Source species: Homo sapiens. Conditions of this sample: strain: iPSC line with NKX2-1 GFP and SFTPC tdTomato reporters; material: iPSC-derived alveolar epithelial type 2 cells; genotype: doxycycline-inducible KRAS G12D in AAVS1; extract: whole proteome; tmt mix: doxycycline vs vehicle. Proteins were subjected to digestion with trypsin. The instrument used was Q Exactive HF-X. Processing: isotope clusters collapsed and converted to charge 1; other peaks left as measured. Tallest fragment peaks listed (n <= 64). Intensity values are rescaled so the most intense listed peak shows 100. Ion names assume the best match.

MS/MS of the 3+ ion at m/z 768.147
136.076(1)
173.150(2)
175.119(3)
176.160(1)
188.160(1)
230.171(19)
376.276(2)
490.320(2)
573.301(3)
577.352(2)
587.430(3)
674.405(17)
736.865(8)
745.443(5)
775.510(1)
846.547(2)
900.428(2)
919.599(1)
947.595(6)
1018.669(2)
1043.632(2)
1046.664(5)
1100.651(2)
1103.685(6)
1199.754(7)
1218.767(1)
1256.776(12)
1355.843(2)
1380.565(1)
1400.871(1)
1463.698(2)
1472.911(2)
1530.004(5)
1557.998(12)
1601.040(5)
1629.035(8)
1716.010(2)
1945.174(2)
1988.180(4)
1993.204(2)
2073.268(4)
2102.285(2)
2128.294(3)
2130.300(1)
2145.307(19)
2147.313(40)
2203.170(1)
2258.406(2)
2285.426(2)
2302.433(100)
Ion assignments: y1 +K(+229.16) at 376.276; y3 +GG at 490.320; y4 +S at 577.352; y5 +P at 674.405; y6 +A at 745.443; y8 +PK(+229.16) at 1199.754; y9 +G at 1256.776; y10 +V at 1355.843; y14 at 1716.010; b1 +(+229.16)-K(+229.16) at 587.430; b3 +TS at 775.510; b4 +A at 846.547; b5 +T at 947.595; b6 +V at 1046.664; b7 +G at 1103.685; b9 +PK(+229.16) at 1557.998; b10 +A at 1629.035; a5 at 919.599; a6 at 1018.669; a9 at 1530.004; a10 at 1601.040; p at 2302.433; whole tag at 230.171
Putative peptide: (+229.16)-K(+229.16)TSATVGPK(+229.16)APSGGK(+229.16)
Probability: 99%
Other possibilities: none in contention
Modifications: a TMT 6/10/11-plex tag on the N-terminus, a TMT 6/10/11-plex tag on K1, a TMT 6/10/11-plex tag on K9 and a TMT 6/10/11-plex tag on K15
Elemental formula: C91[13C]16H184N22[15N]4O28
Calculated monoisotopic mass: 2301.4192 Da
Explained intensity: 66%
Bond coverage: 11 of 14
Source protein: Histone H2AX (H2AX, P16104)
Location: 120-134
Stretches of unproven order: T2-S3, P8-K9